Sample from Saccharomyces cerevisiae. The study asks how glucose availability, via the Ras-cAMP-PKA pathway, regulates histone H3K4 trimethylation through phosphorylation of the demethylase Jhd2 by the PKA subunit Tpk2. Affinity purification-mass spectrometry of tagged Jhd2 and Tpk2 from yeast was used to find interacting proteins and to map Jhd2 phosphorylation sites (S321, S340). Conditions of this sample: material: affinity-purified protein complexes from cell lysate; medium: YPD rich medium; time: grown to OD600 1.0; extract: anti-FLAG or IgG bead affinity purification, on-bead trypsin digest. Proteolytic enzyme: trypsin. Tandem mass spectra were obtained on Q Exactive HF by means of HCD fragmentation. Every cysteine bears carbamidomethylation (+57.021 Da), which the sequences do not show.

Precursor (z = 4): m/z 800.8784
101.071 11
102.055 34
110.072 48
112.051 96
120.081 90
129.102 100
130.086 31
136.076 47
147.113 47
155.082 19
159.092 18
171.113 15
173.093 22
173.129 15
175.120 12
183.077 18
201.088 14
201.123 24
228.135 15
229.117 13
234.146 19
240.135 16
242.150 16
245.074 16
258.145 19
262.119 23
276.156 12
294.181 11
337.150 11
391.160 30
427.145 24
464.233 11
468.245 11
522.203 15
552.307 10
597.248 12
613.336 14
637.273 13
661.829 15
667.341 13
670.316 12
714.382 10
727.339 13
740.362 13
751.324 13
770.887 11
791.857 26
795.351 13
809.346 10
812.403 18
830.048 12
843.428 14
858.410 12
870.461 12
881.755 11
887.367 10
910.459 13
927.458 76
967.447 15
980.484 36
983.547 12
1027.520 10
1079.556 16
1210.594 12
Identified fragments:
147.113: y1
276.156: y2
552.307: y4
910.459: y7
258.145: b2
870.461: b8
983.547: b9
661.829: b12(2+)
770.887: b14(2+)
129.102: y1-H2O
130.086: y1-NH3
240.135: b2-H2O
812.403: b15-H2O(2+)
102.055: immonium E
110.072: immonium H
120.081: immonium F
136.076: immonium Y
Candidate: KEALEEGIIHSDFATFEDEEDDKYIEK
P(correct): 90%
PTMs: none
Chemical formula: C141H210N32O53
Mass error: +3.9 ppm
Bond coverage: 9 of 26
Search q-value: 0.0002
Protein: 25S rRNA (cytosine(2870)-C(5))-methyltransferase (NOP2, P40991)
Protein positions: 570-596
Residues whose order the peaks leave open: K1-E2, A3-I8, H10-D12, F13-A14, T15-E20, D21-K23, Y24-I25